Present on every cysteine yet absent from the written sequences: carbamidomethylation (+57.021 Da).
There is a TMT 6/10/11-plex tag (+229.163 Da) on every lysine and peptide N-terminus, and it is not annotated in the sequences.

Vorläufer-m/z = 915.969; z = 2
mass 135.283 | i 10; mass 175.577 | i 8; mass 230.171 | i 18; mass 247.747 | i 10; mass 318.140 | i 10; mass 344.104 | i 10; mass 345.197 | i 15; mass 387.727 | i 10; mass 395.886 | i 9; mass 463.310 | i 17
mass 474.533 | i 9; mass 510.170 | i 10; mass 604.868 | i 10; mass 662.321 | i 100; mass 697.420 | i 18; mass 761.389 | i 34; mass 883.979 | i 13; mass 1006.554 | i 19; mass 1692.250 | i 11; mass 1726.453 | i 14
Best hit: DTTDVPEM[+15.9949]PHSK [probable]
Modifications: oxidation on M8 | Intensity explained: 62% | Cleavages seen: 5 of 11 | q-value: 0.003 | Protein match: Tyrosine-protein kinase ABL1 (ABL1, P00519) | Location: 543-554 | Species: Homo sapiens | Stretches of unproven order: T2-D4, P6-M8, P9-H10, S11-K12
Fragment ions: 662.321 [b4]; 761.389 [b5]; 1006.554 [y7-CH4SO]; 697.420 [y4]; 230.171 [intact tag]; 463.310 [y2]; 345.197 [b1]

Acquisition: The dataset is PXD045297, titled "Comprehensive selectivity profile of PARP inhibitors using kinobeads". The sample originates from Homo sapiens. Experimental condition: material: lysate mix of HEK293, K-562, HepG2 cells and placenta; method: kinobeads pull-down, TMT labelled. enzyme=trypsin.